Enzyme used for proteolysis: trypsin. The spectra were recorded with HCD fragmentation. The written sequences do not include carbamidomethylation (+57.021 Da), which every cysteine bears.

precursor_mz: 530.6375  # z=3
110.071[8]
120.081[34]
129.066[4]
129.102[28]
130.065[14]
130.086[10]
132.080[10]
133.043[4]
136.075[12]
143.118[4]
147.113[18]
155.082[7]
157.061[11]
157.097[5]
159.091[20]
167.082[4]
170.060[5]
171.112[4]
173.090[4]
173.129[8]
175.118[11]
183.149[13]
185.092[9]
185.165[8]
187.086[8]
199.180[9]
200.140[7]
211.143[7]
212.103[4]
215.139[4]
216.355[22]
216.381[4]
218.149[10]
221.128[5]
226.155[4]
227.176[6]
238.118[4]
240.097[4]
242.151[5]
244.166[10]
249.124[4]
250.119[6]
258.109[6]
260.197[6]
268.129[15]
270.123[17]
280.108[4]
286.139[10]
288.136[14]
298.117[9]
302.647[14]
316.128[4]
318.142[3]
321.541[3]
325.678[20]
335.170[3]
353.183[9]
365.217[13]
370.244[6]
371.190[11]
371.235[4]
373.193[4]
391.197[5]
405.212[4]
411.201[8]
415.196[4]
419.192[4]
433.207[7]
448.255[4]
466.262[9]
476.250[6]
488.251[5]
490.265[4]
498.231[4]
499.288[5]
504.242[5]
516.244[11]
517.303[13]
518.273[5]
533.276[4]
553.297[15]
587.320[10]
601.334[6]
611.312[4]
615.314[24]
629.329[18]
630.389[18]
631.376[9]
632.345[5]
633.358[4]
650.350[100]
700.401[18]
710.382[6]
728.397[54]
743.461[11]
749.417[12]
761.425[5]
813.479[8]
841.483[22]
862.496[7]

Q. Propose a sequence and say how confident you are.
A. LPPGTYVIVPSTFAK (prob. 99%)

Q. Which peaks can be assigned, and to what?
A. y1 +K = 147.113, y2 +A = 218.149, y5 +STF = 553.297, y6 +P = 650.350, y6²⁺ = 325.678, y7 +V = 749.417, y8 +I = 862.496, b2 +LP = 211.143, b4 +PG = 365.217, b5 +T = 466.262, b6 +Y = 629.329, b7 +V = 728.397, b8 +I = 841.483, y1-H2O = 129.102, y1-NH3 = 130.086, y2-H2O = 200.140, b5-H2O = 448.255, b6-H2O = 611.312, b7-H2O = 710.382, a2 = 183.149, a6 = 601.334, a7 = 700.401, internal-PST-H2O = 268.129, internal-PST = 286.139, internal-PPGT = 353.183, internal-PGTY = 419.192, internal-PSTF = 433.207, internal-PSTFA = 504.242, internal-PPGTY = 516.244, internal-PPGTYV = 615.314, imm(F) = 120.081, imm(Y) = 136.075

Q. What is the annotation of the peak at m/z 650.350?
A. That peak, m/z 650.350, is y6: the last 6 residues (PSTFAK), charge 1+.

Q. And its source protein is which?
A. Calpain A (EmuJ_000911200, A0A068Y9K5), residues 542 to 556.